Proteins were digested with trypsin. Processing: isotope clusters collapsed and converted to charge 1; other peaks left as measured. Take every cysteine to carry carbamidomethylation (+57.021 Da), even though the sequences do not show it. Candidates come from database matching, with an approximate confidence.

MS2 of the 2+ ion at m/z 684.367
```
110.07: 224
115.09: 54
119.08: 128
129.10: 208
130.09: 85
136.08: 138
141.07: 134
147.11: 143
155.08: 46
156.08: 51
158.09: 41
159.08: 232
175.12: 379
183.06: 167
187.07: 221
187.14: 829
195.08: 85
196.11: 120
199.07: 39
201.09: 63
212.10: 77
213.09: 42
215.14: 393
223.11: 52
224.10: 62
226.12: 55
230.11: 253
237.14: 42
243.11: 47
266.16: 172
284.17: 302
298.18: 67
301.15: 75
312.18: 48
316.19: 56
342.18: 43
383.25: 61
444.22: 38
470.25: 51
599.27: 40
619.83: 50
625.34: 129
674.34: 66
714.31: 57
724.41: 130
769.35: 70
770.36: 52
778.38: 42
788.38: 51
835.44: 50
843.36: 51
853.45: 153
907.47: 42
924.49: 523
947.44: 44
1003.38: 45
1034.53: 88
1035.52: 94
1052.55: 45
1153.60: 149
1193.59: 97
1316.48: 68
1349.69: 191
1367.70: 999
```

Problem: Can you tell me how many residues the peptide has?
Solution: 12 residues.

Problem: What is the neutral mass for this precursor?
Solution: With 1.00728 as the proton mass, (m/z − 1.00728) × 2 = 1366.719 Da.

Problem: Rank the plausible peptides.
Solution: TLTQAEVNQVHK
Chance of being right: 0.99

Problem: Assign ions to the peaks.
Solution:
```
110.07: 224 imm H
115.09: 54 ?
119.08: 128 ?
129.10: 208 y1-H2O
130.09: 85 y1-NH3
136.08: 138 ?
141.07: 134 ?
147.11: 143 y1
155.08: 46 ?
156.08: 51 ?
158.09: 41 ?
159.08: 232 ?
175.12: 379 ?
183.06: 167 ?
187.07: 221 ?
187.14: 829 a2
195.08: 85 ?
196.11: 120 ?
199.07: 39 ?
201.09: 63 int. AE
212.10: 77 int. TQ-H2O
213.09: 42 ?
215.14: 393 b2
223.11: 52 ?
224.10: 62 ?
226.12: 55 ?
230.11: 253 int. TQ
237.14: 42 int. VH
243.11: 47 int. NQ
266.16: 172 y2-H2O
284.17: 302 y2
298.18: 67 b3-H2O
301.15: 75 int. TQA
312.18: 48 ?
316.19: 56 b3
342.18: 43 int. VNQ
383.25: 61 ?
444.22: 38 ?
470.25: 51 ?
599.27: 40 ?
619.83: 50 ?
625.34: 129 y5
674.34: 66 ?
714.31: 57 ?
724.41: 130 y6
769.35: 70 ?
770.36: 52 ?
778.38: 42 ?
788.38: 51 ?
835.44: 50 y7-H2O
843.36: 51 ?
853.45: 153 y7
907.47: 42 y8-NH3
924.49: 523 y8
947.44: 44 ?
1003.38: 45 ?
1034.53: 88 y9-H2O
1035.52: 94 y9-NH3
1052.55: 45 y9
1153.60: 149 y10
1193.59: 97 ?
1316.48: 68 ?
1349.69: 191 ?
1367.70: 999 ?
```

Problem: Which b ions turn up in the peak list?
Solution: b2 and b3.